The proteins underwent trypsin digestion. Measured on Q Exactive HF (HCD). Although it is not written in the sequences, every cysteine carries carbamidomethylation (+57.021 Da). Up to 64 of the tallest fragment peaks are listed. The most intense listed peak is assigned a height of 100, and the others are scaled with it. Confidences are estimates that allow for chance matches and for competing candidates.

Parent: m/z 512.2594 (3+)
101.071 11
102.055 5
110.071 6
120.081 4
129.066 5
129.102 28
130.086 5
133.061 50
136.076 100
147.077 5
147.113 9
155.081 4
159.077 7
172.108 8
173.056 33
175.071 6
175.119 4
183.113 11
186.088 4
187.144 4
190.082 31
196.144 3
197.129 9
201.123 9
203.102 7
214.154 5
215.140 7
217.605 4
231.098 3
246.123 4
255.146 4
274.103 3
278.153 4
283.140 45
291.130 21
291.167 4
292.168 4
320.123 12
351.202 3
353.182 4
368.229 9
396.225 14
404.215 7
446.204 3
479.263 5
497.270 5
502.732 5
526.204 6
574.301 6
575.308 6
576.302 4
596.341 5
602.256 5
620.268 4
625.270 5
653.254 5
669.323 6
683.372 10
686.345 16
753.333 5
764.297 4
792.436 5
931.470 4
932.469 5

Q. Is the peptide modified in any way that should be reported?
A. No, nothing to report.

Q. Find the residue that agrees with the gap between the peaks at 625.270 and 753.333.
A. Difference 128.063, in line with glutamine (Q) (residue mass 128.059).

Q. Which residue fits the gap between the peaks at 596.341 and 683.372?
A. That is a gap of 87.031, so it matches serine (S) (residue mass 87.032).

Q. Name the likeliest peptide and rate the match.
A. SWHDVQVSSAYKK
Conf.: firm

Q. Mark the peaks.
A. 101.071: immonium Q; 110.071: immonium H; 129.102: y1-H2O; 130.086: y1-NH3; 136.076: immonium Y; 147.113: y1; 246.123: a2; 526.204: b4; 596.341: y5; 625.270: b5; 683.372: y6; 753.333: b6

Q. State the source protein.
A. Isoform 2 of Tumor protein D54 (TPD52L2, O43399-2), residues 96 to 108 (other genes whose proteins hold it: 3).

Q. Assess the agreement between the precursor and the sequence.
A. The theoretical m/z is 512.2598, which gives an error of -0.8 ppm.